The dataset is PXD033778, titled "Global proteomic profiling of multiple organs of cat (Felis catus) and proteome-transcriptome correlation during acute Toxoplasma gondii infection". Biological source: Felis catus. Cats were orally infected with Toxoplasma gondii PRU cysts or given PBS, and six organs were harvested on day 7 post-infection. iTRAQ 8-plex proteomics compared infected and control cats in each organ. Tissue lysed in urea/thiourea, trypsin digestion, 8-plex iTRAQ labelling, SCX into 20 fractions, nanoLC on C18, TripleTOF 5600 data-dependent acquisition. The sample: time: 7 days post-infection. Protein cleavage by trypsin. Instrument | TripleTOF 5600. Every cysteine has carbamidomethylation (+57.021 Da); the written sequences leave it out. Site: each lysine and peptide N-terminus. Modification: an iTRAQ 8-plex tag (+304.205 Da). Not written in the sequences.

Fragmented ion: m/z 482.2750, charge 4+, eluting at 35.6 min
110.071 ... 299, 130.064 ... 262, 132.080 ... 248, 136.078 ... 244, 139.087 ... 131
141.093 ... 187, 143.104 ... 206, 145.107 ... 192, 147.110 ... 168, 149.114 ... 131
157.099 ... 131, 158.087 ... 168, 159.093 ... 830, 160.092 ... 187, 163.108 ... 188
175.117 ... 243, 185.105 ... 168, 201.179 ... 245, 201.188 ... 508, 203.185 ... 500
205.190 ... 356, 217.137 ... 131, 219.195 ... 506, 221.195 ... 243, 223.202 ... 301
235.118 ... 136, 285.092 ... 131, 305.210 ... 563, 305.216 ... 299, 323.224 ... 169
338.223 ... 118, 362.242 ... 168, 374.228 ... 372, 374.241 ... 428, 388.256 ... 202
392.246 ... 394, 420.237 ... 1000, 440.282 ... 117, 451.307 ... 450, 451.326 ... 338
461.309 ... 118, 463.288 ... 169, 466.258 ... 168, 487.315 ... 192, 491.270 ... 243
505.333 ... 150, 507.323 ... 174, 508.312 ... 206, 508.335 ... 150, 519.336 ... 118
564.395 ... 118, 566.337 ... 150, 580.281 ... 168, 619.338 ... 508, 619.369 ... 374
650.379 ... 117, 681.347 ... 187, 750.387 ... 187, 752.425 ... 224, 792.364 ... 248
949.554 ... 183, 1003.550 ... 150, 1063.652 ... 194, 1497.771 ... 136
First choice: DAQMLIEDVKR [0.95]
Modifications: only the fixed ones; Elemental formula: C69[13C]14H144N22[15N]2O25S; Backbone bonds with an ion: 6 of 10; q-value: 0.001; Taxon: Felis catus; Observed mass: 1925.071 Da; Order not fixed by the main ion series: I6-K10
Matched peaks:
m/z 420.237: b1
m/z 305.210: whole tag
m/z 619.338: b3
m/z 392.246: a1
m/z 175.117: y1
m/z 491.270: b2
m/z 1063.652: y6
m/z 750.387: b4
m/z 463.288: a2